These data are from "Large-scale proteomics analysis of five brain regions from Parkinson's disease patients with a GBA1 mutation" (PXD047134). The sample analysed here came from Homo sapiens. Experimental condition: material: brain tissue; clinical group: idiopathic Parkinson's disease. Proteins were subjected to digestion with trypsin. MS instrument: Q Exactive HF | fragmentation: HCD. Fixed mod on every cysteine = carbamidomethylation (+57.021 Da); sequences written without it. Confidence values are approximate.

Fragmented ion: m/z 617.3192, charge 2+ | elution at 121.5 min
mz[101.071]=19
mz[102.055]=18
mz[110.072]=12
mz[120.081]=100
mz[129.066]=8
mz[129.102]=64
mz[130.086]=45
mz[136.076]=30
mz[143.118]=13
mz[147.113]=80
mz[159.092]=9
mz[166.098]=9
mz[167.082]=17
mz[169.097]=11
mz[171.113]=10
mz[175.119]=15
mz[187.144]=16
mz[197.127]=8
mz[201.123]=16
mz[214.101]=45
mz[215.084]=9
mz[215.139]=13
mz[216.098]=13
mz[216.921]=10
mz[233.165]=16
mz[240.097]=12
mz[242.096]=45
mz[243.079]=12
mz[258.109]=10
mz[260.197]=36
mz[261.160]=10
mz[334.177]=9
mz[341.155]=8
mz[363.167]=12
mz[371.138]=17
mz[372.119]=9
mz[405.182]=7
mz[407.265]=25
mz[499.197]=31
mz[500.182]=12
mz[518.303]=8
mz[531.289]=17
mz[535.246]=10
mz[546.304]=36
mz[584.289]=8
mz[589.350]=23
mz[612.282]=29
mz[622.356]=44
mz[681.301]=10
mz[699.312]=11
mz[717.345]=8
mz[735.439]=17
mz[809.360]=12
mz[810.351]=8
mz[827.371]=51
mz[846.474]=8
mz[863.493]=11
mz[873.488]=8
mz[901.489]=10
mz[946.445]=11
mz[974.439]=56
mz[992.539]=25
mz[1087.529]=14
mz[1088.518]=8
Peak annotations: 147.113 y1+ +K | 260.197 y2+ +L | 407.265 y3+ +F | 622.356 y5+ +SQ | 735.439 y6+ +I | 863.493 y7+ +Q | 371.138 b3+ +QME(-h2o) | 499.197 b4+ +Q | 612.282 b5+ +I | 699.312 b6+ +S | 827.371 b7+ +Q | 974.439 b8+ +F | 1087.529 b9+ +L | 129.102 y1-H2O+ | 130.086 y1-NH3+ | 846.474 y7-NH3+ | 242.096 b2-H2O+ | 243.079 b2-NH3+ | 681.301 b6-H2O+ | 809.360 b7-H2O+ | 810.351 b7-NH3+ | 101.071 a1+ | 584.289 a5+ | 946.445 a8+ | 201.123 internal IS | 216.098 internal SQ | 233.165 internal FL-CO | 240.097 internal E(-h2o)Q | 261.160 internal FL | 363.167 internal SQF | 120.081 immonium F
ID: QME(-h2o)QISQFLK (medium)
Neutral mass: 1232.624 Da